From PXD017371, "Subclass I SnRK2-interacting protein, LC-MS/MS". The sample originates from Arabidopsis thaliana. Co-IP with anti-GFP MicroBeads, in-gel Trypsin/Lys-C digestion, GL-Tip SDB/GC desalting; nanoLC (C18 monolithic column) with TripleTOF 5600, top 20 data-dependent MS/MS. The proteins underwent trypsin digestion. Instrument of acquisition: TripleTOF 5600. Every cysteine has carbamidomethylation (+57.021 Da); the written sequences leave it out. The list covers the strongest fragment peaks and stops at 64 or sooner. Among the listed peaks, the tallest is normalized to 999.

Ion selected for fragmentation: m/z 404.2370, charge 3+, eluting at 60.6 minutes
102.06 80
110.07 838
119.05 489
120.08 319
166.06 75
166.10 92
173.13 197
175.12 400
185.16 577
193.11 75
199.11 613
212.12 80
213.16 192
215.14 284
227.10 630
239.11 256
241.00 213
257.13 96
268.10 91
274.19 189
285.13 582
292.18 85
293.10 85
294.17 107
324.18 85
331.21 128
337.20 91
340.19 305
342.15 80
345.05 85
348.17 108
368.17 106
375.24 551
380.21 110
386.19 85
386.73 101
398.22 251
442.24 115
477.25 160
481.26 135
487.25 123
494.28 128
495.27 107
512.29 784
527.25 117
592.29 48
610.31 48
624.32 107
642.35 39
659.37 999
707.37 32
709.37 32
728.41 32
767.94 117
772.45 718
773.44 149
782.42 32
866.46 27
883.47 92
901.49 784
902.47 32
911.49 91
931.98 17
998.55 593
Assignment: VLPELFHTVR, confident
Calculated monoisotopic mass: 1209.6870 Da
Share of listed intensity explained: 72%
Bond coverage: 8 of 9
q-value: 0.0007
Neutral mass: 1209.689 Da
Order not fixed by the main ion series: V1-L2
Annotated peaks: {"y5+": 659.37, "immonium H": 110.07, "y4+": 512.29, "y7+": 901.49, "y6+": 772.45, "internal PE": 227.10, "internal PE-CO": 199.11, "y8+": 998.55, "internal FH": 285.13, "a2+": 185.16, "y3+": 375.24, "y1+": 175.12, "immonium F": 120.08, "internal LPE": 340.19, "internal HT": 239.11, "b2+": 213.16, "y2+": 274.19, "y4-H2O+": 494.28, "y7-H2O++": 442.24, "y4-NH3+": 495.27, "internal PELFH": 624.32, "internal FHT-H2O": 368.17, "y6++": 386.73, "y7-H2O+": 883.47, "internal FHT": 386.19, "immonium E": 102.06, "y5-NH3+": 642.35}